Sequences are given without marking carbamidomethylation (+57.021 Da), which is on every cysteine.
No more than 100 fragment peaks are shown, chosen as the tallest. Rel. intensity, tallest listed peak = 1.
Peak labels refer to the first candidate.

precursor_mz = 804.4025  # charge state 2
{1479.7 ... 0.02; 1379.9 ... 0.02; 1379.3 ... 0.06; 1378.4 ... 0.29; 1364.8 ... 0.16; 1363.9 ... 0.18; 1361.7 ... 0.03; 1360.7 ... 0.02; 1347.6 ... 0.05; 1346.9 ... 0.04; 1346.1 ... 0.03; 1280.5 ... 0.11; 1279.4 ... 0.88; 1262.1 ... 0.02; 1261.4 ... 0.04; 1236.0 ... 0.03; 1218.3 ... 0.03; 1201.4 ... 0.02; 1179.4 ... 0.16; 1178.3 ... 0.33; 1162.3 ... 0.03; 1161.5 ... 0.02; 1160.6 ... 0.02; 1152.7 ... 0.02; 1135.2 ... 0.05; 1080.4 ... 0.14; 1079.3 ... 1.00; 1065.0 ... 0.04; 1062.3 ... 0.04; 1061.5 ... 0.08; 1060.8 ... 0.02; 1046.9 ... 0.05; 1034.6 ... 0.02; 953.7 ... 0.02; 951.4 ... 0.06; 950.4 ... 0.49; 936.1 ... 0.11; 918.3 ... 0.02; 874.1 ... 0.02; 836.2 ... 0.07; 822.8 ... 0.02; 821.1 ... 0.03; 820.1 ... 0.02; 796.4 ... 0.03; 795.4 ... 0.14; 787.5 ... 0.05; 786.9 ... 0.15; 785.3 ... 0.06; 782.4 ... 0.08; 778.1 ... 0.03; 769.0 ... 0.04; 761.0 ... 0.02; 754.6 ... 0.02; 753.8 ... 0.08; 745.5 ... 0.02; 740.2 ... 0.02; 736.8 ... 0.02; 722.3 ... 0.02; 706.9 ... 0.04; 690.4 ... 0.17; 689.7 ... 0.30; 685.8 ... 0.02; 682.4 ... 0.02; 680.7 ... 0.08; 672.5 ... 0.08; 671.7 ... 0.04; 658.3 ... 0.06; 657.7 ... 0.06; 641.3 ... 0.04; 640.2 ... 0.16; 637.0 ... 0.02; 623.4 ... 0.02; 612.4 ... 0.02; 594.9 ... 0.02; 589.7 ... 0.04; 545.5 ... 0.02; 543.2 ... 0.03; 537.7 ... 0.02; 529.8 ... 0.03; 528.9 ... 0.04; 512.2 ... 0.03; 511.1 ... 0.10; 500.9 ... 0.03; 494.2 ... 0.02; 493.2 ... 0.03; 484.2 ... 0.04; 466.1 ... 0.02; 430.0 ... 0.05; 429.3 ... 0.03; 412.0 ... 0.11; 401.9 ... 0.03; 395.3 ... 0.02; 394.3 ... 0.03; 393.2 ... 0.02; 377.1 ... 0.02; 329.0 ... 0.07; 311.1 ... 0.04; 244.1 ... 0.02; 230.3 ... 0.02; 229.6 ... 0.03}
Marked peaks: y2 at 244.1, b3-H2O at 311.1, b3 at 329.0, b4-H2O or y4-NH3 at 412.0, y4 at 429.3, b4 at 430.0, b5-H2O at 511.1, y5 at 543.2, b6-H2O or y11^2+ at 640.2, b6 at 658.3, y12-H2O^2+ at 680.7, y12^2+ at 689.7, parent-H2O^2+ at 795.4, b7 at 821.1, b8 at 936.1, y8 at 950.4, y8 13C at 951.4, y9 at 1079.3, y9 13C at 1080.4, b10-NH3 at 1162.3, y10 at 1178.3, b11-H2O at 1218.3, y11-H2O at 1261.4, y11 at 1279.4, y11 13C at 1280.5, y12 at 1378.4, y12 13C at 1379.3
Plausible peptides:
  TQVTVEYDENGKPK, 0.99
Modified residues: none
Precursor error: +4.1 ppm
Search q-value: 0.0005
From protein: S-adenosylmethionine synthase (metK, A0A2T5IKM0)
Protein positions: 177-190
Species: Trichococcus patagoniensis
Precursor neutral mass: 1606.790 Da

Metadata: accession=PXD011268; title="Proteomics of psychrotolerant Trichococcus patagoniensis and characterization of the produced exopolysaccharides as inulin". Derived from Trichococcus patagoniensis. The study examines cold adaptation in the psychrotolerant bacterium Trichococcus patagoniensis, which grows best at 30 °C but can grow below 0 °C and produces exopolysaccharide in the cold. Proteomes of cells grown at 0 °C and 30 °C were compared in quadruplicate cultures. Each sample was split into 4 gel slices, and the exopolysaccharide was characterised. The sample: strain: DSM 18806T; material: cells; treatment: growth at 30 °C; extract: French press lysate, in-gel tryptic digest; fraction: gel slice b. The digesting enzyme was trypsin. Fragmentation by CID; spectra measured on LTQ Orbitrap. The fragment scans are low resolution (about ±0.5 m/z).